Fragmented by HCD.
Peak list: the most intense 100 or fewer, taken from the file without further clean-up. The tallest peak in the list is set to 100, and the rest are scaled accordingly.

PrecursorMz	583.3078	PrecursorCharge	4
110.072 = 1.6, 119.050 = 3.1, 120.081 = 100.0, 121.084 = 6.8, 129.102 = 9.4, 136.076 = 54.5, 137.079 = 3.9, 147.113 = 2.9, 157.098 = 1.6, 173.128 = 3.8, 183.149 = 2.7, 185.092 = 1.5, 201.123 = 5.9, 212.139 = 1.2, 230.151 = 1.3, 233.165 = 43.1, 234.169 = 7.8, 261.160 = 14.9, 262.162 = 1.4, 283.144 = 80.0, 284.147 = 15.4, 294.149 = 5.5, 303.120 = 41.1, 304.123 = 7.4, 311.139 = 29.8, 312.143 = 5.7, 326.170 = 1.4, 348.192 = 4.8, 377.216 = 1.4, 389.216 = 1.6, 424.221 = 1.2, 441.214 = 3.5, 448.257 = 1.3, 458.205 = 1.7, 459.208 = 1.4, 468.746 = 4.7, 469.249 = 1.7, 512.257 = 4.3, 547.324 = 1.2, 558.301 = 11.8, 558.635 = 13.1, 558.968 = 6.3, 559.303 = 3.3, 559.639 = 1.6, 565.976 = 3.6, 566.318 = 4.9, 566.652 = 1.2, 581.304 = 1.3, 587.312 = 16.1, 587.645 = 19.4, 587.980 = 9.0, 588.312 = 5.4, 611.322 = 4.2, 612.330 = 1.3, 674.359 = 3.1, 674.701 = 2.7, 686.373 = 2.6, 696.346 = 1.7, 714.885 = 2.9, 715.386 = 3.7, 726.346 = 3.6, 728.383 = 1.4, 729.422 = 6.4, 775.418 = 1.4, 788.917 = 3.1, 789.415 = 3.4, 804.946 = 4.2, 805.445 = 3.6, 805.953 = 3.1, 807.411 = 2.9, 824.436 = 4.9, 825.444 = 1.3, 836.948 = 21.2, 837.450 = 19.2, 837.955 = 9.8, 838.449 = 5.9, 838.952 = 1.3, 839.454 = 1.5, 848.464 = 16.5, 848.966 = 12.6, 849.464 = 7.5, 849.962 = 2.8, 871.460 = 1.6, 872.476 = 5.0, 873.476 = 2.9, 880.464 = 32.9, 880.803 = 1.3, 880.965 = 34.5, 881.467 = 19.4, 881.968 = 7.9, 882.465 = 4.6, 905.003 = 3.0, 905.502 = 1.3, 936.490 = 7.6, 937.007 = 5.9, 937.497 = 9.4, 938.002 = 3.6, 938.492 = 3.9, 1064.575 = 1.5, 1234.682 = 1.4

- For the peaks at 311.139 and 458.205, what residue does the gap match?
  Measured gap 147.066 versus residue mass 147.068: a match to phenylalanine (F).

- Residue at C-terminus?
  K, that is, lysine.

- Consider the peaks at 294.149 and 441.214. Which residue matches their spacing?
  Measured gap 147.065 versus residue mass 147.068: a match to phenylalanine (F).

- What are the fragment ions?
  147.113  y1
294.149  y2
441.214  y3
512.257  y4
611.322  y5
726.346  y6
936.490  y8
468.746  y8²⁺
1064.575  y9
1234.682  y11
686.373  y12²⁺
714.885  y13²⁺
836.948  y15²⁺
558.301  y15³⁺
880.464  y16²⁺
587.312  y16³⁺
937.007  y17²⁺
728.383  y19³⁺
311.139  b2
458.205  b3
129.102  y1-H2O
230.151  y2-CH4SO
377.216  y3-CH4SO
448.257  y4-CH4SO
547.324  y5-CH4SO
804.946  y15-CH4SO²⁺
848.464  y16-CH4SO²⁺
871.460  y16-H2O²⁺
905.003  y17-CH4SO²⁺
283.144  a2
157.098  internal-SP-CO
173.128  internal-IS-CO
185.092  internal-SP
201.123  internal-IS
233.165  internal-FI-CO
261.160  internal-FI
326.170  internal-PLD
348.192  internal-FIS
424.221  internal-YFI
110.072  imm(H)
120.081  imm(F)
136.076  imm(Y)
121.084  imm(F) isotope
137.079  imm(Y) isotope
234.169  internal-FI-CO isotope
262.162  internal-FI isotope
284.147  a2 isotope
312.143  b2 isotope
469.249  y8²⁺ isotope
558.635  y15³⁺ isotope
558.968  y15³⁺ 2nd isotope
559.303  y15³⁺ 3rd isotope
587.645  y16³⁺ isotope
587.980  y16³⁺ 2nd isotope
588.312  y16³⁺ 3rd isotope
612.330  y5 isotope
715.386  y13²⁺ isotope
805.445  y15-CH4SO²⁺ isotope
805.953  y15-CH4SO²⁺ 2nd isotope
837.450  y15²⁺ isotope
837.955  y15²⁺ 2nd isotope
848.966  y16-CH4SO²⁺ isotope
849.464  y16-CH4SO²⁺ 2nd isotope
849.962  y16-CH4SO²⁺ 3rd isotope
880.965  y16²⁺ isotope
881.467  y16²⁺ 2nd isotope
881.968  y16²⁺ 3rd isotope
905.502  y17-CH4SO²⁺ isotope

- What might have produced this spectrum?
  FYFISPFGHGLKPLDVAFM(+15.99)K (99%)

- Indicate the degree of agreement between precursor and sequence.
  Since the calculated m/z is 583.3065, the error works out to +2.2 ppm.

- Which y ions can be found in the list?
  y1, y2, y3, y4, y5, y6, y8, y9, y11, y12, y13, y15, y16, y17 and y19.